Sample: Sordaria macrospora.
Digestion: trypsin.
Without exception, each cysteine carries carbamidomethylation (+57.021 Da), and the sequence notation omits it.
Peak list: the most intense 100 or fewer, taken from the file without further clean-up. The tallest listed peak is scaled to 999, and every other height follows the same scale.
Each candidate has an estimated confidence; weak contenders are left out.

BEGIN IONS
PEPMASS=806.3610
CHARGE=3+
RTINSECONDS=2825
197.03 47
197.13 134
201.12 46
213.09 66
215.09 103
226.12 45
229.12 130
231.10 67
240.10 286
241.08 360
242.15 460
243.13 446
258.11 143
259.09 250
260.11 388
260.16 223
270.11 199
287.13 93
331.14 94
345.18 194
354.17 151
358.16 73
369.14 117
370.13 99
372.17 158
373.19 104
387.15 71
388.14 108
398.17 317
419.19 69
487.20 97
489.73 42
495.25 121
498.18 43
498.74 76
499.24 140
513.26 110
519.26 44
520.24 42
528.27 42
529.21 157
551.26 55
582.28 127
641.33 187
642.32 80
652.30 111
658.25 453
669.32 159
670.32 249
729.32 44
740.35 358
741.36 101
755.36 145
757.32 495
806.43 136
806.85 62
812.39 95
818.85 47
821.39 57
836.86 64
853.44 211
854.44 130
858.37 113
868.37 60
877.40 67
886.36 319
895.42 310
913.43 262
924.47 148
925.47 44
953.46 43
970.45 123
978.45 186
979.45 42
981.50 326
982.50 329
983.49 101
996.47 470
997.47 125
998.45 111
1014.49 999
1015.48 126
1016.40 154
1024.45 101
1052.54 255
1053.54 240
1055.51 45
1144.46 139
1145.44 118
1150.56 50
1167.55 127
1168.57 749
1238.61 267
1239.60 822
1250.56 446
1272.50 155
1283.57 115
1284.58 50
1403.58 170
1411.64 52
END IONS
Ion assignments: 1014.49: b11 | 1168.57: b13 | 996.47: b11-H2O | 242.15: y2-H2O | 658.25: internal PGDQME | 243.13: y2-NH3 | 398.17: internal PGDQ | 895.42: b10-H2O | 913.43: b10 | 260.16: y2 | 270.11: internal PGD | 345.18: b3 | 641.33: b7 | 1403.58: y12 | 372.17: y3-NH3 | 529.21: internal PGDQM | 755.36: b8 | 499.24: b11-NH3^2 | 1015.48: b11 isotope | 997.47: b11-H2O isotope | 495.25: b5-H2O | 369.14: internal EEQ-H2O | 1283.57: b14 | 858.37: y7-NH3 | 513.26: b5 | 388.14: internal EEE | 370.13: internal EEE-H2O | 487.20: internal EVEE | 812.39: b9 | 498.74: b11-H2O^2 | 358.16: internal EVE | 387.15: internal EEQ | 877.40: b18-NH3^2 | 1411.64: b15 | 1150.56: b13-H2O | 1284.58: b14 isotope | 226.12: b2-H2O | 729.32: y6-NH3
Leading candidate: KDTPAGANGTTPGDQMEVEEEQL, near certain, 99%
PTMs: none; Chemical formula: C98H157N27O42S; Matched intensity: 44%; Cleavages seen: 11 of 22; Neutral mass: 2416.061 Da
Further peaks fit a co-eluting peptide: AGMIADAGALASSGYQK/2 at m/z 805.89, with 260.11: b3 | 373.19: b4 | 582.28: y5 | 669.32: y6 | 740.35: y7 | 853.44: y8 | 981.50: y10 | 1052.54: y11